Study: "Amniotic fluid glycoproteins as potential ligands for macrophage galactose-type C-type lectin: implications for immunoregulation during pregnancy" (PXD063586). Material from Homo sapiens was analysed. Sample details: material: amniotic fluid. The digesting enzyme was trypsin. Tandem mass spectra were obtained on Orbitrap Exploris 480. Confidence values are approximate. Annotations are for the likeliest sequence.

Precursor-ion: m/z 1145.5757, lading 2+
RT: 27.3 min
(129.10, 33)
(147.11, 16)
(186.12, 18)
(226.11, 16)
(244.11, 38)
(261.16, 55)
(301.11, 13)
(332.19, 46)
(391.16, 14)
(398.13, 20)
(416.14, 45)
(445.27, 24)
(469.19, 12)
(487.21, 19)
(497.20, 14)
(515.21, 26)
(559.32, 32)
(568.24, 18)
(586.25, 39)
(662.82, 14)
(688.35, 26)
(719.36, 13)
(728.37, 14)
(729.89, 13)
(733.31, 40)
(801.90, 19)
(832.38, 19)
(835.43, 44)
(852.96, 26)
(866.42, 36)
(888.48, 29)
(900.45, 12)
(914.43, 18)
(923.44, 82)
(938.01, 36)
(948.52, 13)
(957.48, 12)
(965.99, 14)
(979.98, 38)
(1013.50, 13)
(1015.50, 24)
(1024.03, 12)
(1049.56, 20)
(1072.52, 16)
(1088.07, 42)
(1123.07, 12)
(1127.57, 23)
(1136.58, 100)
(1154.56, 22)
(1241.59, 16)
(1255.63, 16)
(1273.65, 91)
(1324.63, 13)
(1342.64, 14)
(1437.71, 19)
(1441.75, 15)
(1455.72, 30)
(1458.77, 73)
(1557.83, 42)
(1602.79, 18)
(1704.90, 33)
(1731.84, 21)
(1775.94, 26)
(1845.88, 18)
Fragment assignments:
147.11 → y1 +K
261.16 → y2 +N
332.19 → y3 +A
445.27 → y4 +L
559.32 → y5 +N
835.43 → y7 +FE
948.52 → y8 +I
1049.56 → y9 +T
1273.65 → y11 +HS
1458.77 → y12 +K[Carbamidomethyl]
729.89 → y12^2
1557.83 → y13 +V
1704.90 → y14 +F
852.96 → y14^2
1775.94 → y15 +A
888.48 → y15^2
938.01 → y16^2 +V
1024.03 → y18^2 +GD
1088.07 → y20^2 +GA
301.11 → b4
416.14 → b5 +D
515.21 → b6 +V
586.25 → b7 +A
733.31 → b8 +F
832.38 → b9 +V
1154.56 → b11 +K[Carbamidomethyl]H
1241.59 → b12 +S
1342.64 → b13 +T
1455.72 → b14 +I
728.37 → b14^2
1602.79 → b15 +F
801.90 → b15^2
1731.84 → b16 +E
866.42 → b16^2
1845.88 → b17 +N
923.44 → b17^2
979.98 → b18^2 +L
1015.50 → b19^2 +A
1072.52 → b20^2 +N
129.10 → y1-H2O
1255.63 → y11-H2O
1441.75 → y12-NH3
398.13 → b5-H2O
497.20 → b6-H2O
568.24 → b7-H2O
1324.63 → b13-H2O
662.82 → b13-H2O^2
1437.71 → b14-H2O
719.36 → b14-H2O^2
914.43 → b17-H2O^2
391.16 → internal FEN
Peptide call: DGAGDVAFVK[Carbamidomethyl]HSTIFENLANK, probability 90%
Molecular formula: C101H156N28O33
Matched intensity: 82%
Bond coverage: 19 of 20
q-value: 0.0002
Observed mass: 2289.137 Da